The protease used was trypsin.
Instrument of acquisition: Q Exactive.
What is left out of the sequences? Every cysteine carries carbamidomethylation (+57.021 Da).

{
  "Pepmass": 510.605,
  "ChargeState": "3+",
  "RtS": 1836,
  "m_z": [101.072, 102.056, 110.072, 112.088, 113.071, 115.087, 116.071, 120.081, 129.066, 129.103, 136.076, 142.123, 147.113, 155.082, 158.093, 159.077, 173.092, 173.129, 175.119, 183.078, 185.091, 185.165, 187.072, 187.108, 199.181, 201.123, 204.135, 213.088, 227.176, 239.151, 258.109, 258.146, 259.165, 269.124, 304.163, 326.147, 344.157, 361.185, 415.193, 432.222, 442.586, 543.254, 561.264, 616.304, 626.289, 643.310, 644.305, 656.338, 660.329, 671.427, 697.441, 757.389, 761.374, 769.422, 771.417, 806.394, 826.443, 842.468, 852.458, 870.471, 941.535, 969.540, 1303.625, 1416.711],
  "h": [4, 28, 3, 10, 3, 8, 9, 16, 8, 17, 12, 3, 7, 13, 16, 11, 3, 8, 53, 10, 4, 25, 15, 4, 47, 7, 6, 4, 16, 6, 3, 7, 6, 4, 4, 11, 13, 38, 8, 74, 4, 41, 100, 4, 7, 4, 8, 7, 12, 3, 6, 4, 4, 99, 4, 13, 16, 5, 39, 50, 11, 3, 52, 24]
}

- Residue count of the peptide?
  Number of residues: 14.

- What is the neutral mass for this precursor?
  1528.793 Da, from (m/z − 1.00728) × 3.

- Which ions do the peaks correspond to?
  561.264  y5
769.422  b7
432.222  y4
175.119  y1
1303.625  y12
870.471  b8
199.181  a2
543.254  y5-H2O
852.458  b8-H2O
361.185  y3
102.056  imm(E)
1416.711  y13
158.093  y1-NH3
227.176  b2
187.072  internal GE
344.157  y3-NH3
660.329  y6
159.077  internal GE-CO
112.088  imm(R-NH3)
415.193  y4-NH3
173.129  internal TV-CO
129.066  internal AG
201.123  internal TV
101.072  internal AG-CO
643.310  y6-NH3
761.374  y7
304.163  y2
969.540  b9
258.109  internal EAG

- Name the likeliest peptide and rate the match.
  LLVRDGDTVEAGER (prob. 99%)

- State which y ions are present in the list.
  y1, y2, y3, y4, y5, y6, y7, y12 and y13.

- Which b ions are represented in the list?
  b2, b7, b8 and b9.

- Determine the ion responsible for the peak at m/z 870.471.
  The peak at m/z 870.471 comes from b8, that is, the first 8 residues (LLVRDGDT), charge 1+.